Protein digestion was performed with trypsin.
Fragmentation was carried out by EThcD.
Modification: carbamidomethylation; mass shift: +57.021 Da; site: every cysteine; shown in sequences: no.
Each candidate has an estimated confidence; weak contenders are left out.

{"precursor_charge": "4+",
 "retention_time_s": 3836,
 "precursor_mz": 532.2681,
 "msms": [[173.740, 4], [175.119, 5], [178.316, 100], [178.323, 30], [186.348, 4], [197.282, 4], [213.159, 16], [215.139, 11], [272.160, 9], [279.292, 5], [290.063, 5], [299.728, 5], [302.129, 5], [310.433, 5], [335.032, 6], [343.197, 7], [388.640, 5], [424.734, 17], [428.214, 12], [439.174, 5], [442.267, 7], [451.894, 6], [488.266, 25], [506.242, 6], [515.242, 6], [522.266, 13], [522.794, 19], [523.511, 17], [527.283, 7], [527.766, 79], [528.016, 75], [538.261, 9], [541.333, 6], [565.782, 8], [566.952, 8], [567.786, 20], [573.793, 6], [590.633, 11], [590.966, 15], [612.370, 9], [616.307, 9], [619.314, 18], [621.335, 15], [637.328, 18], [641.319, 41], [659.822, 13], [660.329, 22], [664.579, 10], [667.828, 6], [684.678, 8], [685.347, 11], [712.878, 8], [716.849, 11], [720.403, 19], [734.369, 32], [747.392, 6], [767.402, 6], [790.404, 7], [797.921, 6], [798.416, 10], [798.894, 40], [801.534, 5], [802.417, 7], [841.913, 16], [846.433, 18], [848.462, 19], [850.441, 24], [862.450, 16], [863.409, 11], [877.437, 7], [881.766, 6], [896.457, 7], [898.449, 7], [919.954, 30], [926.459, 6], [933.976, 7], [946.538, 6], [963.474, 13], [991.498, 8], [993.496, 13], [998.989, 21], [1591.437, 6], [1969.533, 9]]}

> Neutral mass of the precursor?
Neutral mass = 4 × (m/z − 1.00728) = 2125.043 Da.

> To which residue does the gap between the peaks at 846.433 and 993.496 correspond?
Gap 147.063: phenylalanine (F), residue mass 147.068.

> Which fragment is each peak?
y8 862.450
y10++ 573.793
y12++ 667.828
y15+++ 566.952
y16+++ 590.633
z6 660.329
z8 846.433
z9 993.496
z10++ 565.782
z11++ 616.307
z12++ 659.822
z13++ 716.849
z15++ 841.913
z16++ 877.437
z17++ 933.976
b4 428.214
c8 896.457
c10++ 567.786
c11++ 641.319
c13++ 734.369
c14++ 798.894
c15++ 863.409
c16++ 919.954
c17++ 963.474
y9-H2O 991.498
p-H2O++++ 527.766
p-NH3++++ 528.016
ISA internal 272.160
y16+++ M+1 590.966

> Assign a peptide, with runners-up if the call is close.
ENIAHINSTHFSVEEISAK
Confidence in the match: very strong, 99%

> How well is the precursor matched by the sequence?
Calculated m/z: 532.2683; error: -0.3 ppm.

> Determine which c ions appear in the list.
c8, c10, c11, c13, c14, c15, c16 and c17.

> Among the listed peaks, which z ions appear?
z6, z8, z9, z10, z11, z12, z13, z15, z16 and z17.